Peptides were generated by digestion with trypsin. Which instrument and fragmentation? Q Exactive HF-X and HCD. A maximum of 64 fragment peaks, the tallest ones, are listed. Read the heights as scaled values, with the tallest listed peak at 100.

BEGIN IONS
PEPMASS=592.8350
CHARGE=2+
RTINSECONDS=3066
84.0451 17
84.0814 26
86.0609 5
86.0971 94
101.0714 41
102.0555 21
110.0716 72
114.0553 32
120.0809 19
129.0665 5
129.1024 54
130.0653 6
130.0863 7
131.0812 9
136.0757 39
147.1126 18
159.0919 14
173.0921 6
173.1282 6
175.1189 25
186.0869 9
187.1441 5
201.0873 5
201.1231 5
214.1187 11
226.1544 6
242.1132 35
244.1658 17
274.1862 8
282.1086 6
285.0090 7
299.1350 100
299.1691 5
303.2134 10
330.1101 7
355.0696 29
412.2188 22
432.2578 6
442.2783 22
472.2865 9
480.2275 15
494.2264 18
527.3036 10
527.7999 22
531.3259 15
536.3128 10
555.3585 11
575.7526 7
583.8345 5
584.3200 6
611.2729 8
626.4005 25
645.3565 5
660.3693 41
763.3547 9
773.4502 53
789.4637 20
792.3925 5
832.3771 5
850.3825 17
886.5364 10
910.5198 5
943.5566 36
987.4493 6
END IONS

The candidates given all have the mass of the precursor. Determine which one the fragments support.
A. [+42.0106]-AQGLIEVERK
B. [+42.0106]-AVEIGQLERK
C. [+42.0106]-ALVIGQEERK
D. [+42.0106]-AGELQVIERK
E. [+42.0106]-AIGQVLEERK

Answer A: [+42.0106]-AQGLIEVERK. Per candidate, the matched b and y ions number 14 for A, 5 for B, 5 for C, 5 for D and 7 for E.

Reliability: 99%
Peaks accounted for:
y(1): 147.1126
y(2): 303.2134
y(3): 432.2578
y(4): 531.3259
y(5): 660.3693
y(6): 773.4502
y(7): 886.5364
y(8): 943.5566
y(8)²⁺: 472.2865
y(9)²⁺: 536.3128
b(1): 114.0553
b(2): 242.1132
b(3): 299.1350
b(4): 412.2188
y(1)-H2O: 129.1024
y(1)-NH3: 130.0863
y(9)-H2O²⁺: 527.3036
y(9)-NH3²⁺: 527.7999
b(3)-NH3: 282.1086
a(1): 86.0609
a(2): 214.1187
precursor-H2O²⁺: 583.8345
precursor-NH3²⁺: 584.3200
internal-QG: 186.0869
internal-QGL: 299.1691
imm E-H2O: 84.0451
imm K-NH3: 84.0814
imm L/I: 86.0971
imm Q: 101.0714
imm E: 102.0555